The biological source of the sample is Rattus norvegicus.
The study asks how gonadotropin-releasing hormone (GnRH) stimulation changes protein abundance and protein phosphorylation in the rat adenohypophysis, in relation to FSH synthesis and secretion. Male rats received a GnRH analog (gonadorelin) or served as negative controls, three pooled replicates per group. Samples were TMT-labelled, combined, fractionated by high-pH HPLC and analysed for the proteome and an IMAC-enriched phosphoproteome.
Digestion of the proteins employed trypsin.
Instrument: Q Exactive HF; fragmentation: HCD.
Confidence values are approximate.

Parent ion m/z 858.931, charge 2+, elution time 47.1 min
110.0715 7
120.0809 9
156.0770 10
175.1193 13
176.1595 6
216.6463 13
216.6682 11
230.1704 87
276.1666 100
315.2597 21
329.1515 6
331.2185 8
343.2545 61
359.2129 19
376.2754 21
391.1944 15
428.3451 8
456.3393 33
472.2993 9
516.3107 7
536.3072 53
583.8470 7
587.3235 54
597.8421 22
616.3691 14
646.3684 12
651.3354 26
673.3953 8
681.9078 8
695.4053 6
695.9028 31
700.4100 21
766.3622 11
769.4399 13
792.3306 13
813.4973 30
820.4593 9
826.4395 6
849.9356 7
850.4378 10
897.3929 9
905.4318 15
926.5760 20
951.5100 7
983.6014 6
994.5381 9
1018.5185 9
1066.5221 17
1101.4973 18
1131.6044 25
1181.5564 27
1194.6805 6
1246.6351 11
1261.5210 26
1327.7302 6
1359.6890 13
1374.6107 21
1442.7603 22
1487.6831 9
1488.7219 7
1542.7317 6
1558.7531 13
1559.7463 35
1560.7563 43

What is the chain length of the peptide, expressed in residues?
10 residues in total.

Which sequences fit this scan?
#1 [TMT6plex]-LIC[Carbamidomethyl]GFMDDC[Carbamidomethyl]K[TMT6plex] (prob. 99%)

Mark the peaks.
m/z 120.08: F immonium
m/z 230.17: intact tag
m/z 315.26: a1
m/z 343.25: b1
m/z 376.28: y1
m/z 428.35: a2
m/z 456.34: b2
m/z 536.31: y2
m/z 616.37: b3
m/z 651.34: y3
m/z 673.40: b4
m/z 766.36: y4
m/z 820.46: b5
m/z 849.94: precursor-H2O 2+
m/z 850.44: precursor-H2O 2+ 13C
m/z 897.39: y5
m/z 951.51: b6
m/z 1066.52: b7
m/z 1101.50: y7
m/z 1181.56: b8
m/z 1261.52: y8
m/z 1374.61: y9
Probably co-isolated: [TMT6plex]-EIDLLLGQTDDTR, charge 2, m/z 859.46; its peaks: y1 175.12, y2 276.17, y3 391.19, b2 472.30, b3 587.32, b4 700.41, b5 813.50, y8 905.43, b6 926.58, b7 983.60, y9 1018.52, y10 1131.60, y11 1246.64, b10 1327.73, b11 1442.76